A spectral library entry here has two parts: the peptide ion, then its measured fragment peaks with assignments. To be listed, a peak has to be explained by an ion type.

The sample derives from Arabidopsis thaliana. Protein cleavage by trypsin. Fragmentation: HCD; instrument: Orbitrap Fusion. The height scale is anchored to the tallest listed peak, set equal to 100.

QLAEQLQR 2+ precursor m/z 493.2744
    84.044:47 "immonium E-18"
    86.096:78 "immonium L/I"
    101.071:34 "a1"
    102.055:28 "immonium E"
    173.092:17 "internal-AE-28"
    175.119:86 "y1"
    201.087:47 "internal-AE"
    214.155:91 "a2"
    224.139:46 "b2-18"
    225.123:14 "b2-17"
    242.150:26 "b2"
    286.151:20 "y2-17"
    295.177:12 "b3-18"
    296.160:18 "b3-17"
    303.178:43 "y2"
    313.186:10 "b3"
    329.144:15 "internal-AEQ"
    416.262:57 "y3"
    424.218:12 "b4-18"
    527.296:29 "y4-17"
    544.320:65 "y4"
    655.353:14 "y5-18"
    673.362:42 "y5"
    727.380:11 "y6-17"
    744.398:100 "y6"
ID confidence: 99%

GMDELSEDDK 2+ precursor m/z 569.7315
    84.081:4 "immonium K-17"
    86.096:5 "immonium L/I"
    102.055:2 "immonium E"
    104.053:7 "immonium M"
    129.102:8 "y1-18"
    130.086:4 "y1-17"
    147.113:11 "y1"
    161.074:84 "a2"
    189.069:33 "b2"
    199.071:3 "internal-SE-18"
    201.123:2 "internal-LS"
    215.139:2 "internal-EL-28"
    217.082:19 "internal-SE"
    219.080:2 "internal-MD-28"
    243.134:2 "internal-EL"
    244.129:3 "y2-18"
    245.077:38 "internal-DE"
    247.075:8 "internal-MD"
    262.140:38 "y2"
    304.096:30 "b3"
    332.109:4 "internal-SED"
    358.161:10 "internal-DEL"
    359.157:3 "y3-18"
    376.117:3 "internal-MDE"
    377.167:27 "y3"
    405.145:4 "a4"
    415.127:3 "b4-18"
    433.139:8 "b4"
    445.192:7 "internal-DELS"
    447.136:8 "internal-SEDD"
    488.198:8 "y4-18"
    506.209:17 "y4"
    575.230:6 "y5-18"
    593.240:96 "y5"
    688.313:6 "y6-18"
    706.324:65 "y6"
    817.354:12 "y7-18"
    835.365:31 "y7"
    932.382:9 "y8-18"
    933.371:2 "y8-17"
    950.392:100 "y8"
ID confidence: 99%

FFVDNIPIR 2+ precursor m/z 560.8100
    86.097:28 "immonium L/I"
    120.082:97 "immonium F"
    175.121:7 "y1"
    183.152:2 "internal-IP-28"
    187.110:2 "internal-VD-28"
    211.147:2 "internal-IP"
    215.107:3 "internal-VD"
    219.153:6 "internal-FV-28"
    230.081:2 "internal-DN"
    247.148:2 "internal-FV"
    267.154:72 "a2"
    295.149:29 "b2"
    329.151:5 "internal-VDN"
    362.176:2 "internal-FVD"
    367.249:1 "y3-18"
    368.236:14 "y3-17"
    385.262:33 "y3"
    394.215:2 "b3"
    442.238:2 "internal-VDNI"
    498.348:8 "y4"
    595.364:1 "y5-17"
    612.393:33 "y5"
    710.396:2 "y6-17"
    727.423:60 "y6"
    809.459:2 "y7-17"
    826.492:100 "y7"
    973.562:15 "y8"
ID confidence: 99%

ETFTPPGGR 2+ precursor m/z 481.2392
    120.080:44 "immonium F"
    175.118:6 "y1"
    193.610:4 "y4^2"
    203.103:6 "a2"
    213.087:15 "b2-18"
    221.128:16 "internal-TF-28"
    231.096:6 "b2"
    242.137:40 "y5^2"
    249.122:7 "internal-TF"
    360.155:8 "b3-18"
    386.214:26 "y4"
    461.204:6 "b4-18"
    466.242:5 "y5-17"
    483.267:100 "y5"
    584.314:19 "y6"
    731.381:23 "y7"
ID confidence: 99%